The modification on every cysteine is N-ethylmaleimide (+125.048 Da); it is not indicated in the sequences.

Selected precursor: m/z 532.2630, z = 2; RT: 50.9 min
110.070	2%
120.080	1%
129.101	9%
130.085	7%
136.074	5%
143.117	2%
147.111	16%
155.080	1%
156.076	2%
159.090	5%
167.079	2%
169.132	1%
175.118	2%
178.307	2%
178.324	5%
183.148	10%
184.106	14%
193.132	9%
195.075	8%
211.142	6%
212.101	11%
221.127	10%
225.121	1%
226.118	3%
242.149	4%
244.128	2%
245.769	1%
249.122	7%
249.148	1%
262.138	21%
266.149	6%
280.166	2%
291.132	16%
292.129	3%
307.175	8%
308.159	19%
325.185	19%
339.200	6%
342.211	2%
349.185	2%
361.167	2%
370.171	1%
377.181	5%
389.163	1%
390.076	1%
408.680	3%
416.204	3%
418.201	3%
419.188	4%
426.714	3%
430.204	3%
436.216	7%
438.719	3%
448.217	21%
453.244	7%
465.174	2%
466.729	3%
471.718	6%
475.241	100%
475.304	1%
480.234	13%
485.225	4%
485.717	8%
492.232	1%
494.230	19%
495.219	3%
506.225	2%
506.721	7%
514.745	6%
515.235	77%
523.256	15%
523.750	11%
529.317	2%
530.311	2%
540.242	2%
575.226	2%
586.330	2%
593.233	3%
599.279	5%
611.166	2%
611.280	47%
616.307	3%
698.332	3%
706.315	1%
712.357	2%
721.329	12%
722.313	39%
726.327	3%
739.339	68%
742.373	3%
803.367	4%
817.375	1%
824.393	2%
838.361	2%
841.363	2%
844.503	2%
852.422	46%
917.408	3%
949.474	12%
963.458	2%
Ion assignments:
147.11	y1
262.14	y2
448.22	y3
611.28	y4
739.34	y5
370.17	y5^2
852.42	y6
426.71	y6^2
949.47	y7
475.24	y7^2
212.10	b2
325.19	b3
453.24	b4
616.31	b5
917.41	b7
129.10	y1-H2O
130.09	y1-NH3
244.13	y2-H2O
430.20	y3-H2O
721.33	y5-H2O
722.31	y5-NH3
361.17	y5-H2O^2
418.20	y6-NH3^2
466.73	y7-NH3^2
195.08	b2-NH3
307.18	b3-H2O
308.16	b3-NH3
436.22	b4-NH3
599.28	b5-NH3
184.11	a2
523.26	precursor-H2O^2
523.75	precursor-NH3^2
183.15	internal-PL-CO
211.14	internal-PL
242.15	internal-LQ
292.13	internal-QY
339.20	internal-PLQ
465.17	internal-YWD
593.23	internal-QYWD
803.37	internal-PLQYWD
136.07	imm Y
159.09	imm W
Hits:
1) NPLQYWDK (prob. 99%)
Mods: none
Calculated mass: 1062.5134 Da
Bonds covered: 7 of 7
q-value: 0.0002
Source protein: BY PROTMAP: gi|472588555|gb|EMS26027.1| NADH dehydrogenase (Ubiquinone) 1 beta subcomplex 8 [Rhodosporidium toruloides NP11] gi|647396344|emb|CDR38440.1| RHTO0S03e09538g1_1 [Rhodosporidium toruloides] (FGENESH: predicted gene_1.478, A0A0K3C7I1)
Organism: Rhodotorula toruloides
Measured neutral mass: 1062.511 Da
Order not fixed by the main ion series: none

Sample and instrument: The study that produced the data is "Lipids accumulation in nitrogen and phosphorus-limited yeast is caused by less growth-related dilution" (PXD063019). The study's record names Yarrowia lipolytica and Rhodotorula toruloides. Sample conditions: strain: IFO0880; material: cells; method: label-free data-dependent acquisition, Orbitrap Fusion Lumos. The protein sample was treated with trypsin for digestion. The technique used to fragment the peptides was HCD.